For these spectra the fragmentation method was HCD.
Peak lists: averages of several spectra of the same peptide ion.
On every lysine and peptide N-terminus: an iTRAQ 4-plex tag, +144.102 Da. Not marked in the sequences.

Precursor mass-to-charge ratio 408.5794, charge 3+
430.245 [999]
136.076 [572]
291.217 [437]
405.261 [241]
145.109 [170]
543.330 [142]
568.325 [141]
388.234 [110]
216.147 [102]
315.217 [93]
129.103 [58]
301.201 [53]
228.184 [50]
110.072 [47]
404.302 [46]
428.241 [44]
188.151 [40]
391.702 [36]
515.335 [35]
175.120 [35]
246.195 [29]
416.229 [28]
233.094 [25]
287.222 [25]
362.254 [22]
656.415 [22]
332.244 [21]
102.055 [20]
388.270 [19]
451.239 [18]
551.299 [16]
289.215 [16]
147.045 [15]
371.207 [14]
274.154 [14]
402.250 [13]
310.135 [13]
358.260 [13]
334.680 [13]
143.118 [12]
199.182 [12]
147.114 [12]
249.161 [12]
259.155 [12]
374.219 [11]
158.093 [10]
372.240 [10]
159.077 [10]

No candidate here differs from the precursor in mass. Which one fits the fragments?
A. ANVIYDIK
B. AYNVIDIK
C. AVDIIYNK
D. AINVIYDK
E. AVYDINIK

Option: C; peptide: AVDIIYNK. b and y ion matches: 3 for A, 3 for B, 8 for C, 2 for D and 4 for E.

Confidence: near certain
Fragment assignments:
mz,ion
136.08,imm Y
145.11,whole tag
188.15,a1
216.15,b1
287.22,a2
291.22,y1
315.22,b2
388.23,y2-NH3
402.25,a3
405.26,y2
430.25,b3
515.34,a4
543.33,b4
551.30,y3-NH3
568.33,y3
656.42,b5